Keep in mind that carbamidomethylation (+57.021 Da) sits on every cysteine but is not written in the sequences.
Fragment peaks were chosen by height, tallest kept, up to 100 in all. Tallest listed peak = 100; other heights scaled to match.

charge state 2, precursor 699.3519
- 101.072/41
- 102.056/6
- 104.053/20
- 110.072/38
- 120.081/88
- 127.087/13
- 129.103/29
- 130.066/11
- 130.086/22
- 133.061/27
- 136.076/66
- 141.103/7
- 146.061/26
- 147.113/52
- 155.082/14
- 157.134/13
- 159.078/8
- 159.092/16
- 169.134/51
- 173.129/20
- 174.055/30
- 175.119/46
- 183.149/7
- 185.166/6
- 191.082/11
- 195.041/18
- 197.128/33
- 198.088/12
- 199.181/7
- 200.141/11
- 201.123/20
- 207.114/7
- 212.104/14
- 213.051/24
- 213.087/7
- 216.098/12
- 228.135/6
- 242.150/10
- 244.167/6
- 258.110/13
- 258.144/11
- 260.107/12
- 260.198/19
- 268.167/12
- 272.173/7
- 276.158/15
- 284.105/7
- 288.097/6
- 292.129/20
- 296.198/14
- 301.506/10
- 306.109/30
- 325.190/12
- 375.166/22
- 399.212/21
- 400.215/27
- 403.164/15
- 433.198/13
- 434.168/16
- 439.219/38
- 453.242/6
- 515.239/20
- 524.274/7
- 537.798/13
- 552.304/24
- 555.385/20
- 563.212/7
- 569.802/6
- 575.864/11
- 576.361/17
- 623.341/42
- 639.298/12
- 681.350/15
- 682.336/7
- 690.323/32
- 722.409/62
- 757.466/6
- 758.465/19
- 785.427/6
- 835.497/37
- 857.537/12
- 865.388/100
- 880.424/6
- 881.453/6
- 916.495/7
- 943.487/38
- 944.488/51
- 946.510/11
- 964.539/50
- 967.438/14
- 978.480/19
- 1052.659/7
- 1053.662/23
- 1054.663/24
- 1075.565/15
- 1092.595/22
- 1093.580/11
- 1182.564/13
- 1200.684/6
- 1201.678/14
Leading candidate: DW(kyn)QEIVALYEK (probable)
Modifications: oxidation to kynurenine on W2 | Monoisotopic mass: 1396.6874 Da | Explained intensity: 31% | Bonds covered: 9 of 10 | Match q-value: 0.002 | Observed mass: 1396.689 Da | Order taken from the database: D1-W2
Annotated peaks: 101.072 imm Q; 102.056 imm E; 129.103 y1-H2O; 130.086 y1-NH3; 136.076 imm Y; 147.113 y1; 159.092 imm W; 258.144 y2-H2O; 276.158 y2; 288.097 b2-H2O; 306.109 b2; 434.168 b3; 439.219 y3; 537.798 y9-H2O^2; 552.304 y4; 563.212 b4; 623.341 y5; 722.409 y6; 835.497 y7; 964.539 y8; 1075.565 y9-NH3; 1092.595 y9

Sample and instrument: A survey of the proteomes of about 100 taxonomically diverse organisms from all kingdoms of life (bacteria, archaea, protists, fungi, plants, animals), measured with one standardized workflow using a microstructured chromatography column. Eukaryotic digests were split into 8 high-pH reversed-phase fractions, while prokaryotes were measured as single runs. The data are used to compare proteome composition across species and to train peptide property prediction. The enzyme used for digestion was trypsin. Fragment spectra were generated by HCD and measured on Q Exactive.